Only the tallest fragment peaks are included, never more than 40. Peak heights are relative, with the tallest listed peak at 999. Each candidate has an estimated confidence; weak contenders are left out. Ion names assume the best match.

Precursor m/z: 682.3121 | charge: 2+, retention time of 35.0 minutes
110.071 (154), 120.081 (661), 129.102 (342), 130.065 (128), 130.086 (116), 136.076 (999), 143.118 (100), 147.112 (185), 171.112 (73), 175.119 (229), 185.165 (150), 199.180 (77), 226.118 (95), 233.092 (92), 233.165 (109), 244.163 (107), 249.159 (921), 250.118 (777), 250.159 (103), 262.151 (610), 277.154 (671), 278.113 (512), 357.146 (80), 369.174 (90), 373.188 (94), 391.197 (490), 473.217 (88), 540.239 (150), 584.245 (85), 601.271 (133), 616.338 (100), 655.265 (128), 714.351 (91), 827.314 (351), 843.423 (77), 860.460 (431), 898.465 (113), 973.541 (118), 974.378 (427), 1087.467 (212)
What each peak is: 175.119 (y1); 262.151 (y2); 540.239 (y4); 655.265 (y5); 827.314 (y7); 974.378 (y8); 1087.467 (y9); 277.154 (b2); 249.159 (a2); 120.081 (imm F); 136.076 (imm Y)
Possible sequences:
1. LYIFGDDYDSR (0.99)
PTMs: none
Matched intensity: 51%
Cleavages seen: 7 of 10
Protein match: Bifunctional protein GAL10 (GAL10, P04397)
Protein positions: 230-240
Species: Saccharomyces cerevisiae
Order taken from the database: L1-Y2, G5-D6, Y8-D9

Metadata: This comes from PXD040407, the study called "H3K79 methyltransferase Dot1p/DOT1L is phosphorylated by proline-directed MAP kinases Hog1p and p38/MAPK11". Organism: Saccharomyces cerevisiae. Sample conditions: material: purified Dot1p protein (gel band). Proteins were subjected to digestion with trypsin. Data acquired on Q Exactive HF.